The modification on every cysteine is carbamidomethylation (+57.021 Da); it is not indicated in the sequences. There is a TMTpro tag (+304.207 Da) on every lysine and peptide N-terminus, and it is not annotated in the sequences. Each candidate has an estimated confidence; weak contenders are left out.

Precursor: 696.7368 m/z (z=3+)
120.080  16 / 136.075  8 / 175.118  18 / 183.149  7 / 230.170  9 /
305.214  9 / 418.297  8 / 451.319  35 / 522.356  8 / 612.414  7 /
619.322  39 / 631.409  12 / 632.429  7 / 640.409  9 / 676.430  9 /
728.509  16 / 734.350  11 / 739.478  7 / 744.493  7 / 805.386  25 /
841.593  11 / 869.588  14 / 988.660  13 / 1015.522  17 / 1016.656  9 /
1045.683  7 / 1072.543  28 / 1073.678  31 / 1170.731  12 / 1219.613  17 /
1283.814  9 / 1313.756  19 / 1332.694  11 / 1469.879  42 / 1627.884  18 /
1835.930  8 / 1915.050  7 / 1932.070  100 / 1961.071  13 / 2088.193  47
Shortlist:
1. RPVVLFGPIADIAMER (0.99)
Modifications: only the fixed ones | Molecular formula: C89[13C]7H159N23[15N]2O24S | Calculated mass: 2087.1886 Da | Backbone bonds with an ion: 10 of 15 | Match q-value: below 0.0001 | Species: Mus musculus | Order taken from the database: P2-V4, I12-E15
Fragment ions: 120.080: Imm-F | 175.118: y1 | 305.214: whole tag | 619.322: y5 | 640.409: b3-NH3 | 734.350: y6 | 739.478: b4-NH3 | 805.386: y7 | 841.593: a5 | 869.588: b5 | 988.660: a6 | 1015.522: y9 | 1016.656: b6 | 1045.683: a7 | 1072.543: y10 | 1073.678: b7 | 1170.731: b8 | 1219.613: y11 | 1283.814: b9 | 1332.694: y12 | 1469.879: b11 | 1627.884: y15 | 2088.193: precursor

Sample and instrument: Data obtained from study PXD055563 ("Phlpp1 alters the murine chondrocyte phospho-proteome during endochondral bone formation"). The biological source of the sample is Mus musculus. Recorded for this sample: material: chondrocytes; extract: total protein (unenriched); fraction: 05. Peptides were generated by digestion with trypsin. Instrument for these spectra: Orbitrap Fusion Lumos.